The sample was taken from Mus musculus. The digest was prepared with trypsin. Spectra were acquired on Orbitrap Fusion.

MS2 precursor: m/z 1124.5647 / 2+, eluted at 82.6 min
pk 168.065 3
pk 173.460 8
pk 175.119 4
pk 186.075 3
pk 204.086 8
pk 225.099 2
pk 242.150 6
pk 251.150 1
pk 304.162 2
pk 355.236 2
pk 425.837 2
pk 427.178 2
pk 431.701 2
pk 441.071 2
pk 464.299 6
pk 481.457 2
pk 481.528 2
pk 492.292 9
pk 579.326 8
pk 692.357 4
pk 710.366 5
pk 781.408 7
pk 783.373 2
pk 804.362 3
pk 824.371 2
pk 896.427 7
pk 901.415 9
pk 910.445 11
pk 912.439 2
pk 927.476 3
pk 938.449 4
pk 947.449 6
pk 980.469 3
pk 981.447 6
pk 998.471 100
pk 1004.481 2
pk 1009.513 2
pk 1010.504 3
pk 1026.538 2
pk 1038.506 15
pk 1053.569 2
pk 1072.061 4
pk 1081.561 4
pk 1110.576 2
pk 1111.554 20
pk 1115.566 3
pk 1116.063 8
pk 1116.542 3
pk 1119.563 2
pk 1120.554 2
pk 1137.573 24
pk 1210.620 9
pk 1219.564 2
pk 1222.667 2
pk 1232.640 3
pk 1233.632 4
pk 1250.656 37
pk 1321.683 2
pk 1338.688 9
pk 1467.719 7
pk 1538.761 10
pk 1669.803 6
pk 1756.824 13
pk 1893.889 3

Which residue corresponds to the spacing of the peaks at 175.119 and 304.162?
The separation is 129.043, consistent with glutamate (E) at residue mass 129.043.

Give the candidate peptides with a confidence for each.
LQIHSMAEQVLPPGWQEER 99%

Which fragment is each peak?
175.119 (y1), 225.099 (int HS), 242.150 (b2), 251.150 (int IH), 304.162 (y2), 355.236 (b3), 427.178 (int HSMA), 464.299 (a4), 492.292 (b4), 579.326 (b5), 692.357 (b6-18), 710.366 (b6), 781.408 (b7), 804.362 (y6), 901.415 (y7), 910.445 (b8), 938.449 (y16-18^2), 947.449 (y16^2), 981.447 (y8-17), 998.471 (y8), 1010.504 (a9), 1038.506 (b9), 1111.554 (y9), 1115.566 (p-18^2), 1119.563 (b10-18), 1120.554 (b10-17), 1137.573 (b10), 1210.620 (y10), 1222.667 (a11), 1232.640 (b11-18), 1233.632 (b11-17), 1250.656 (b11), 1338.688 (y11), 1467.719 (y12), 1538.761 (y13), 1669.803 (y14), 1756.824 (y15), 1893.889 (y16)

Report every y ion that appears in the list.
y1, y2, y6, y7, y8, y9, y10, y11, y12, y13, y14, y15 and y16.

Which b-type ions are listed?
b2, b3, b4, b5, b6, b7, b8, b9, b10 and b11.

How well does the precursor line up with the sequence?
theoretical_mz=1124.5626; error=+1.9 ppm.

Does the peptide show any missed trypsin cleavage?
Zero missed sites.